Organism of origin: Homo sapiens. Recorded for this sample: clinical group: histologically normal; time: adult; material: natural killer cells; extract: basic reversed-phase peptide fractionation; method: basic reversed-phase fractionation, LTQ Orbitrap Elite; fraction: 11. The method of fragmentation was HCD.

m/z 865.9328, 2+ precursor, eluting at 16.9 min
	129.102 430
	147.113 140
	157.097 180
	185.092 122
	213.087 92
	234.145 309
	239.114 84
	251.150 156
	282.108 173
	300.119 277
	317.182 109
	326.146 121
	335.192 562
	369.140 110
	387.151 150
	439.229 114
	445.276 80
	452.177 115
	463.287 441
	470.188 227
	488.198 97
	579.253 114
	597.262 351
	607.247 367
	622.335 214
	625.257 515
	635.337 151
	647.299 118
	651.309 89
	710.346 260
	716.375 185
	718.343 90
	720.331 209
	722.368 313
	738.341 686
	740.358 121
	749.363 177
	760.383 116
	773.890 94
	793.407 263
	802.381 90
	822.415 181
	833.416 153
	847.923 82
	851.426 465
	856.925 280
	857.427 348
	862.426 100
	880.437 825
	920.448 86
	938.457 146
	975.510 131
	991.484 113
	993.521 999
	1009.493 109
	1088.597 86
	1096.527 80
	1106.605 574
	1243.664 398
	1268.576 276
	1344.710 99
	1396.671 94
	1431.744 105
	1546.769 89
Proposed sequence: SPDSTHLLSASGDKTSK
Estimated probability: 0.99
Runners-up: none found
Theoretical neutral mass: 1729.8483 Da | Explained intensity: 95% | Cleavages seen: 15 of 16 | From protein: WD repeat-containing protein 1 (WDR1, O75083) | Measured neutral mass: 1729.851 Da | Residues whose order the peaks leave open: G12-D13
Labelled peaks: 993.521 y10, 880.437 y9, 738.341 b7, 1106.605 y11, 335.192 y3, 625.257 b6, 851.426 b8, 463.287 y4, 129.102 y1-H2O, 1243.664 y12, 607.247 b6-H2O, 597.262 a6, 857.427 parent-H2O++ M+1, 722.368 y7, 234.145 y2, 856.925 parent-H2O++, 300.119 b3, 1268.576 b13, 793.407 y8, 710.346 a7, 470.188 b5-H2O, 622.335 y12++, 720.331 b7-H2O, 716.375 y14++, 822.415 y16++, 157.097 a2, 749.363 b15++, 282.108 b3-H2O, 251.150 int HL, 833.416 b8-H2O, 635.337 y6, 387.151 b4, 938.457 b9, 147.113 y1, 975.510 y10-H2O, 185.092 b2, 740.358 b15-H2O++, 326.146 int STH, 439.229 int STHL, 991.484 b10-H2O, 369.140 b4-H2O, 317.182 y3-H2O, 1009.493 b10, 1431.744 y14, 862.426 y9-H2O, 1344.710 y13, 488.198 b5, 773.890 y15++, 1396.671 b14, 213.087 int PD, 651.309 int PDSTHL, 1546.769 y15, 1088.597 y11-H2O, 920.448 b9-H2O, 239.114 int TH, 1096.527 b11, 445.276 y4-H2O